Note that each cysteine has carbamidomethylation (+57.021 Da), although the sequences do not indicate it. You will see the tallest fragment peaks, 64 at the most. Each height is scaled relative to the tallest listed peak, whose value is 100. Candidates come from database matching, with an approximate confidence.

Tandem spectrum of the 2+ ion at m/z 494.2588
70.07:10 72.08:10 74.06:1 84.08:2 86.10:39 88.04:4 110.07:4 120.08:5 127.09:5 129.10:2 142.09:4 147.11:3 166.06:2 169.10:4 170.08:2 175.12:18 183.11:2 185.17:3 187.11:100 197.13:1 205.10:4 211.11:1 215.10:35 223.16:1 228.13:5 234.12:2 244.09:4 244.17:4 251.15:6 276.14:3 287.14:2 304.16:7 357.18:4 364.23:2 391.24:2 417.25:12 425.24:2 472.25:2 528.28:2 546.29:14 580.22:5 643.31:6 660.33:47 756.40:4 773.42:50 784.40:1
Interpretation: DVLNEIER
Confidence in the match: almost certain
Theoretical neutral mass: 986.5033 Da; Error: -0.2 ppm; Bond coverage: 6 of 7; Protein match: T-complex protein 1 subunit gamma (SMACR_02519, A0A8S8ZL63); Location: 382-389; Stretches of unproven order: D1-V2
Interpreted peaks:
m/z 187.11: a2
m/z 773.42: y6
m/z 660.33: y5
m/z 86.10: immonium L/I
m/z 215.10: b2
m/z 175.12: y1
m/z 546.29: y4
m/z 417.25: y3
m/z 72.08: immonium V
m/z 304.16: y2
m/z 643.31: y5-NH3
m/z 228.13: internal LN
m/z 357.18: internal LNE
m/z 88.04: a1
m/z 756.40: y6-NH3
m/z 244.09: internal NE
m/z 528.28: y4-H2O
m/z 287.14: y2-NH3

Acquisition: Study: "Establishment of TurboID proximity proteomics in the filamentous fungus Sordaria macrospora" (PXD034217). Organism(s): Sordaria macrospora. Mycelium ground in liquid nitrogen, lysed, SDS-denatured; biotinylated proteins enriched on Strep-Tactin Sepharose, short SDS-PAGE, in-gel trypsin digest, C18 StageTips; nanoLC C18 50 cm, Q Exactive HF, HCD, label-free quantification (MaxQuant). The sample: material: mycelium; medium: Sordaria Westergaard's medium with 50 nM biotin and 40 mg/L arginine; time: 4 days growth; treatment: biotin boost 10 µM, 30 min; extract: biotin affinity purification (Strep-Tactin). The digesting enzyme was trypsin. For these measurements the instrument was Q Exactive HF. Multiply charged fragments may be listed at their singly charged m/z, since the data were charge-deconvoluted.